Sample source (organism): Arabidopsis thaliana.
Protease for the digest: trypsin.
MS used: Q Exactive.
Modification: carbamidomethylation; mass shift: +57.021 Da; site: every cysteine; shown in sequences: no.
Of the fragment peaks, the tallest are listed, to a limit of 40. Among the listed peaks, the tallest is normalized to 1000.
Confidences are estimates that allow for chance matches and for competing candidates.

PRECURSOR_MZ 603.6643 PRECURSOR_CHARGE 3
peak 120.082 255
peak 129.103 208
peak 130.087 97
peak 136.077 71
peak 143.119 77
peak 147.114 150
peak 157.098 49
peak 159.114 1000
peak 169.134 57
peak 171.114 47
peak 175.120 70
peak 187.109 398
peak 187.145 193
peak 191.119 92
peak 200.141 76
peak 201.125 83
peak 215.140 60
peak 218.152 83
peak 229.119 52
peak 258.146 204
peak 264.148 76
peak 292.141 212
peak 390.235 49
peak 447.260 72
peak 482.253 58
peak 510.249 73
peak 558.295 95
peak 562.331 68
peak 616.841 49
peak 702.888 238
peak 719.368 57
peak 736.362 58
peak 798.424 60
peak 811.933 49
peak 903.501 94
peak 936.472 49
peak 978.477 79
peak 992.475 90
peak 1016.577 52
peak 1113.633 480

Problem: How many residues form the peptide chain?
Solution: Peptide length = 19 residues.

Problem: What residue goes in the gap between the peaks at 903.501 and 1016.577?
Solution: The step is 113.076; leucine or isoleucine (L/I) has residue mass 113.084 and matches it.

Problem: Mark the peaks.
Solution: 147.114 (y1 +K) | 218.152 (y2 +A) | 390.235 (y4 +TA) | 562.331 (y6 +TA) | 903.501 (y10) | 1016.577 (y11 +L) | 1113.633 (y12 +P) | 702.888 (y15++ +PGH) | 811.933 (y17++ +AF) | 187.109 (b2 +SV) | 258.146 (b3 +A) | 482.253 (b10++) | 129.103 (y1-H2O) | 130.087 (y1-NH3) | 200.141 (y2-H2O) | 201.125 (y2-NH3) | 616.841 (y13-H2O++) | 159.114 (a2) | 143.119 (internal-VA-CO) | 171.114 (internal-VA) | 187.145 (internal-LT-CO) | 215.140 (internal-LT) | 292.141 (internal-PGH) | 120.082 (immonium F)

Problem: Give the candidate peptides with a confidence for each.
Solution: SVAFPGHPLGNGLTATAAK (almost certain, 99%)

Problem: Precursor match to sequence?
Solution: With a calculated m/z of 603.6600, the error comes to +7.2 ppm.

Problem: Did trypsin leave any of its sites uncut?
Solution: None present.